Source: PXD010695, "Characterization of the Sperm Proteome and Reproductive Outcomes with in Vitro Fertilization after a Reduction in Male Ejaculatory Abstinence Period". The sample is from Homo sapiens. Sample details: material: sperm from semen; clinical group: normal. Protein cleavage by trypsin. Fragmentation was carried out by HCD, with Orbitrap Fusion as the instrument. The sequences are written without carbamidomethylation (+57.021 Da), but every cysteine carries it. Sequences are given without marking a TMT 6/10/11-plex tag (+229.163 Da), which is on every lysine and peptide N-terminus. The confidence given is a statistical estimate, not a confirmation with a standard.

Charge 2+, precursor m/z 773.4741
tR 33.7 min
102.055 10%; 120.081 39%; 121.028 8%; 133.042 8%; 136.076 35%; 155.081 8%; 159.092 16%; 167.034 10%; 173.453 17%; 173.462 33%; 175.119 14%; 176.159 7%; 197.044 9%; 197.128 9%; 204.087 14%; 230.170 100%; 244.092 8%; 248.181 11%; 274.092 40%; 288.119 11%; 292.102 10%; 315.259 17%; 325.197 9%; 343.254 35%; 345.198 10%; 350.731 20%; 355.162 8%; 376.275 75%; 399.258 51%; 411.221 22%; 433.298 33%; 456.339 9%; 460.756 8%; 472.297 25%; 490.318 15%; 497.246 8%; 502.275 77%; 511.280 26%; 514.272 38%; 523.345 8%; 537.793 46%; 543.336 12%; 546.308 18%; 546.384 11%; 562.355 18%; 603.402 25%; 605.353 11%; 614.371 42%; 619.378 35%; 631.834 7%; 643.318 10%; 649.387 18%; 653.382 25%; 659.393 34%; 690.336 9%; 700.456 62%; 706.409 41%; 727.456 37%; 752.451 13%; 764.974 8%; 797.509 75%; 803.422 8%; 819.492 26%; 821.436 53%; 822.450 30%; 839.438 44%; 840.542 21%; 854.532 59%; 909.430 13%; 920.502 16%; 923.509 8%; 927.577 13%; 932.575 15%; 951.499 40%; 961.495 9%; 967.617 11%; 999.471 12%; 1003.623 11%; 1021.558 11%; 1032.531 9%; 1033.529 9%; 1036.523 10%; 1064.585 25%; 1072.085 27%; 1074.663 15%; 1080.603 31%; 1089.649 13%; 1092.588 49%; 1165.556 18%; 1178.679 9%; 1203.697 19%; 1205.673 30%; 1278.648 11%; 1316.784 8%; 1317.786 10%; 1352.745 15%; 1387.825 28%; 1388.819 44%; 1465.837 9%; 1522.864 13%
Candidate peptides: {"LEAAILSGWK": "secure, 99%"}
Mods: only the fixed ones; Error: +0.3 ppm; Matched intensity: 26%; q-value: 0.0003; Organism: Homo sapiens; Measured neutral mass: 1544.934 Da
Fragment annotation:
102.055 Imm-E
159.092 Imm-W
230.170 whole tag
315.259 a1
343.254 b1
376.275 y1
472.297 b2
543.336 b3
562.355 y2
614.371 b4
619.378 y3
706.409 y4
727.456 b5
819.492 y5
840.542 b6
927.577 b7
932.575 y6
1003.623 y7
1074.663 y8
1203.697 y9